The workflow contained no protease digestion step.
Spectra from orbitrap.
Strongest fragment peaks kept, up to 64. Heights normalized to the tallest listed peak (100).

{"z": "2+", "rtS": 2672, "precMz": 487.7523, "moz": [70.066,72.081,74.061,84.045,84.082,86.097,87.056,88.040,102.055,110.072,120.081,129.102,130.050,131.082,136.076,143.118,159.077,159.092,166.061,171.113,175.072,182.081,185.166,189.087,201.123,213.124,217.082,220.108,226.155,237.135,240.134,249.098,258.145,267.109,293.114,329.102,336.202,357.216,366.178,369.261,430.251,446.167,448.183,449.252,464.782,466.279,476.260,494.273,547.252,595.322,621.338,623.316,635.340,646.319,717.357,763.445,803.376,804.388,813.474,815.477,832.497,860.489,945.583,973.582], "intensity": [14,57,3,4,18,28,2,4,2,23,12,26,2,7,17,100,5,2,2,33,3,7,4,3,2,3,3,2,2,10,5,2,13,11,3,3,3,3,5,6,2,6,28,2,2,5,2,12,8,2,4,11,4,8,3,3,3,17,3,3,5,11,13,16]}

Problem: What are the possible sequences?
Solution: AVSAVVHEY (99%)

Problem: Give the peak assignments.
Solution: immonium V 72.081, immonium E-H2O 84.045, immonium E 102.055, immonium H 110.072, internal SA-CO 131.082, immonium Y 136.076, a2 143.118, internal SA 159.077, b2 171.113, y1 182.081, internal VH 237.135, b3-H2O 240.134, internal HE-H2O 249.098, b3 258.145, internal HE 267.109, y2-H2O 293.114, internal VVH 336.202, internal VSAV 357.216, internal VHE 366.178, y3 448.183, y4 547.252, y5 646.319, y6 717.357, y7 804.388

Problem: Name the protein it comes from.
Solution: Sterol O-acyltransferase 1 (SOAT1, P35610), residues 454 to 462.

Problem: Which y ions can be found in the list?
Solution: y1, y3, y4, y5, y6 and y7.

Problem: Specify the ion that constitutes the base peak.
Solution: m/z 143.118 is due to a2, that is, the first 2 residues (AV), charge 1+, minus CO.